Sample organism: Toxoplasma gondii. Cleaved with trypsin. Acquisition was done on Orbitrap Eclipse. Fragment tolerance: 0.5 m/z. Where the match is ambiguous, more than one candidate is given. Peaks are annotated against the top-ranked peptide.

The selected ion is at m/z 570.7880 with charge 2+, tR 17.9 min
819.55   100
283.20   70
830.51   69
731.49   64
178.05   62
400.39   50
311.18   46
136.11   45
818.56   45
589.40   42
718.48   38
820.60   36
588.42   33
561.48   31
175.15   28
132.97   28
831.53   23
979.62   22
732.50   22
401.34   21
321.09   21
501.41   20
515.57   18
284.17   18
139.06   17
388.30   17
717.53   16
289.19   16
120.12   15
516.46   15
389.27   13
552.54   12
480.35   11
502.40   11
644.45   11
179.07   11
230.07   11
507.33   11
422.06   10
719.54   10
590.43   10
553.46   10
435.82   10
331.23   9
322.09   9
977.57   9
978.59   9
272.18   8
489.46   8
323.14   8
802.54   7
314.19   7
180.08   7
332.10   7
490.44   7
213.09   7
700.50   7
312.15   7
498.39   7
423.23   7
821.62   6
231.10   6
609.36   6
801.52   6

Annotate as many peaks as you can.
  120.12 immonium F
  175.15 y1
  283.20 a2
  311.18 b2
  400.39 y3
  489.46 y8++
  498.39 y4-NH3
  561.48 prec-H2O++
  609.36 b5-NH3
  644.45 y5
  731.49 y6
  732.50 y6 M+1
  830.51 y7
  831.53 y7 M+1
  977.57 y8

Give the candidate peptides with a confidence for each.
YFVSEDPKR
Match probability: 99%
Competing matches: n/a

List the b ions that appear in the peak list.
b2.

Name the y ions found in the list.
y1, y3, y5, y6, y7 and y8.

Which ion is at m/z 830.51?
The signal at m/z 830.51 is annotated y7: the last 7 residues (VSEDPKR), charge 1+.